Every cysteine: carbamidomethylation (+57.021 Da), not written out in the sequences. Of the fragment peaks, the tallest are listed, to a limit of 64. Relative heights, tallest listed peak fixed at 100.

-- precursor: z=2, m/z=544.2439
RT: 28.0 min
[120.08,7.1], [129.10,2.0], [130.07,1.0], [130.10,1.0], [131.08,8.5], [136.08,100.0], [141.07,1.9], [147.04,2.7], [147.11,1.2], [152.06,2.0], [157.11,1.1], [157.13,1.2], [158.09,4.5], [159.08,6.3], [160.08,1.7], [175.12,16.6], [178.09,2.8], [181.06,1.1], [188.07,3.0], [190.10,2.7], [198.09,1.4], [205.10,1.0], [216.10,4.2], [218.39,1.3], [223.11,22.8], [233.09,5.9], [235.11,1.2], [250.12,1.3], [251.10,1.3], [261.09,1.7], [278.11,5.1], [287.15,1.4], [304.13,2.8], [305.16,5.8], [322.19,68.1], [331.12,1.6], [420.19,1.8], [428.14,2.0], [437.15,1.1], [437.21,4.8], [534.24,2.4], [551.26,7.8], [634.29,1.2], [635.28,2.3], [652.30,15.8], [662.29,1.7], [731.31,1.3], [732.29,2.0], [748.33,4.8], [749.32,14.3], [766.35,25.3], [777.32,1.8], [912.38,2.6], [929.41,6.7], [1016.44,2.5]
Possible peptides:
#1 ASYNTNDFR, confident
Mods: none; Calculated mass: 1086.4730 Da; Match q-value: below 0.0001; From protein: Elongation factor P (efp, B4EXC9); Position in protein: 2-10; Organism: Proteus mirabilis; Measured neutral mass: 1086.473 Da
Labelled peaks: 120.08 is imm F, 131.08 is a2, 136.08 is imm Y, 141.07 is b2-H2O, 157.11 is y1-H2O, 158.09 is y1-NH3, 159.08 is b2, 175.12 is y1, 198.09 is int NT-H2O, 216.10 is int NT, 223.11 is int SY-CO, 233.09 is int SY-H2O, 250.12 is int YN-CO, 251.10 is int SY, 278.11 is int YN, 304.13 is b3-H2O, 305.16 is y2-NH3, 322.19 is y2, 331.12 is int TND, 420.19 is y3-NH3, 437.21 is y3, 534.24 is y4-NH3, 551.26 is y4, 634.29 is y5-H2O, 635.28 is y5-NH3, 652.30 is y5, 748.33 is y6-H2O, 749.32 is y6-NH3, 766.35 is y6, 912.38 is y7-NH3, 929.41 is y7, 1016.44 is y8

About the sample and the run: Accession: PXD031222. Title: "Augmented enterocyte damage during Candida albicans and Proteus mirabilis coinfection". Species listed for the study: Candida albicans and Proteus mirabilis HI4320. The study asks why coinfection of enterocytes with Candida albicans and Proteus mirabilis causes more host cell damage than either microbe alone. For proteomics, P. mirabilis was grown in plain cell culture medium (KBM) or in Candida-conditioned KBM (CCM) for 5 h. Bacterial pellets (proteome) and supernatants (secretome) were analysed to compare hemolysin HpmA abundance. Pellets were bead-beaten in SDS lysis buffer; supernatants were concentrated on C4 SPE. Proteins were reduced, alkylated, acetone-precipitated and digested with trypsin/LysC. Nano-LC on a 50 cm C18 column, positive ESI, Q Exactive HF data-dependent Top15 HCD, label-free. Protease for the digest: trypsin. For these measurements the instrument was Q Exactive HF.